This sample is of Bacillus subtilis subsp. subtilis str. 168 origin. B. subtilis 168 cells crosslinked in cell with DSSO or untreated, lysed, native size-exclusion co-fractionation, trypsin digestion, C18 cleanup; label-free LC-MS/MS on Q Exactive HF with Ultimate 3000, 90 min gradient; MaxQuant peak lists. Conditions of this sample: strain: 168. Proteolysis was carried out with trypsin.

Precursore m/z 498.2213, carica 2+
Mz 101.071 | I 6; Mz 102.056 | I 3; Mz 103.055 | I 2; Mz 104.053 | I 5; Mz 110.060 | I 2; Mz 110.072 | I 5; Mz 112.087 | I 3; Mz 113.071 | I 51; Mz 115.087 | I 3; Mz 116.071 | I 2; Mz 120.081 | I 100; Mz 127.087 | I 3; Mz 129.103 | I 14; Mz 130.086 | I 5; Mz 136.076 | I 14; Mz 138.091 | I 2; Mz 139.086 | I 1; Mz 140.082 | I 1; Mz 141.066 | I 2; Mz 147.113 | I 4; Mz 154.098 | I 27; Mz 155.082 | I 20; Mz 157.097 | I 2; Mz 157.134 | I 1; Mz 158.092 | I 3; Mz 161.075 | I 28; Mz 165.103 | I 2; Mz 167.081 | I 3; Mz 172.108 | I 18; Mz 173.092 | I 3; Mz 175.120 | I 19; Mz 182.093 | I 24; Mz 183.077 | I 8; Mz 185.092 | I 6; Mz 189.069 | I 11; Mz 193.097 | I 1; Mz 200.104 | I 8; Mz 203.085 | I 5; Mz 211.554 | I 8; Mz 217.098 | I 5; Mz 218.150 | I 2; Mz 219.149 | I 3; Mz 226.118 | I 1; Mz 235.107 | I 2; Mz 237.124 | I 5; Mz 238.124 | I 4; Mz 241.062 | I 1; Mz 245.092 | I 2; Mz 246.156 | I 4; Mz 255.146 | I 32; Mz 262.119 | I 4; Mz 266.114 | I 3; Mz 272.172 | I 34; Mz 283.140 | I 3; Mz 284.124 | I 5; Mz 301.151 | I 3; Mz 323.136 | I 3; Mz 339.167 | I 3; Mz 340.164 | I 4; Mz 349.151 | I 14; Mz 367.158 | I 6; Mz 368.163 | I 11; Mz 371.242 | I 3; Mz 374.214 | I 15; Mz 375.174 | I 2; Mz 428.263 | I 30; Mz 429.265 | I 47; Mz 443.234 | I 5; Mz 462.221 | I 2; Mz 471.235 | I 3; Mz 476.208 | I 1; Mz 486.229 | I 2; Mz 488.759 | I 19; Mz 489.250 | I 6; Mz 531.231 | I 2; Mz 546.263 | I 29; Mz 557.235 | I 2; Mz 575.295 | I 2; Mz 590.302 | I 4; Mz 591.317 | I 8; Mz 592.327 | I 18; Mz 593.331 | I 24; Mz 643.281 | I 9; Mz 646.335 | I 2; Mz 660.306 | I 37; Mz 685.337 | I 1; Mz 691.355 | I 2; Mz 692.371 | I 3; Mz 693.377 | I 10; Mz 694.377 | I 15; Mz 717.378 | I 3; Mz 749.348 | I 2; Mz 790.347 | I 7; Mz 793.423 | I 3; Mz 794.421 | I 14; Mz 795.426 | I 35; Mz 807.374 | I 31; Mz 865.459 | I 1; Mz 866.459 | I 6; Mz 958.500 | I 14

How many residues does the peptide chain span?
9 residues long.

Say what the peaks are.
* 175.120 = y1
* 246.156 = y2
* 374.214 = y3
* 546.263 = y5
* 660.306 = y6
* 807.374 = y7
* 189.069 = b2
* 158.092 = y1-NH3
* 471.235 = y4-H2O
* 643.281 = y6-NH3
* 790.347 = y7-NH3
* 161.075 = a2
* 101.071 = immonium Q
* 104.053 = immonium M
* 112.087 = immonium R-NH3
* 120.081 = immonium F

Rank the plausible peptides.
GMFNGDQAR
P(correct): 0.99

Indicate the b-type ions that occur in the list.
b2.

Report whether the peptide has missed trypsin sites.
Missed sites: 0.